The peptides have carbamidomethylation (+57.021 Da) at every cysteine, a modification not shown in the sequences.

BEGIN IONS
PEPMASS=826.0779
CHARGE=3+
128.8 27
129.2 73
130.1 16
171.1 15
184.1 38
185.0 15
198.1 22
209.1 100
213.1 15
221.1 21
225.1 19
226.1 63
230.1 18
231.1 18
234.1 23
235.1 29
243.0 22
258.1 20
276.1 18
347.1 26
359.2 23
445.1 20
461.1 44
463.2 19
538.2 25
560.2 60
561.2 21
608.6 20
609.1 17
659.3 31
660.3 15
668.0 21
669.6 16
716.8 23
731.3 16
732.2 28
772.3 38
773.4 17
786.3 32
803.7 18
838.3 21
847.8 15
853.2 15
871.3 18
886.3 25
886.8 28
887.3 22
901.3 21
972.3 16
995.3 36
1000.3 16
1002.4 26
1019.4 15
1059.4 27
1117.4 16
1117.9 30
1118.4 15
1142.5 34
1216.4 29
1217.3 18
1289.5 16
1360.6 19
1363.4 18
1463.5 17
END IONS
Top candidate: NKPTYTPHMDTGDFVIVVNAEK (0.99)
PTMs: none | Molecular formula: C110H170N28O35S | Matched intensity: 33% | Backbone bonds with an ion: 11 of 21 | Organism: Trichodesmium erythraeum | Observed mass: 2475.212 Da | Residues whose order the peaks leave open: N1-K2, P3-T4, Y5-T6, H8-F14, E21-K22
Peak identities:
m/z 226.1: b2-17
m/z 560.2: y5
m/z 461.1: y4
m/z 772.3: y7
m/z 659.3: y6
m/z 1117.9: y20(2+)
m/z 886.8: y16(2+)
m/z 347.1: y3
m/z 243.0: b2
m/z 838.3: y15(2+)
m/z 221.1: b4(2+)
m/z 561.2: y5 13C
m/z 258.1: y2-18
m/z 225.1: b2-18
m/z 871.3: y8
m/z 276.1: y2
m/z 803.7: b14(2+)
m/z 773.4: y7 13C
m/z 660.3: y6 13C

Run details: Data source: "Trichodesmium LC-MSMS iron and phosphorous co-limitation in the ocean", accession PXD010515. The sample derives from Trichodesmium erythraeum IMS101. The sample: strain: IMS101. Digestion: trypsin. MS instrument: Orbitrap Fusion. The fragment scans are low resolution (about ±0.5 m/z).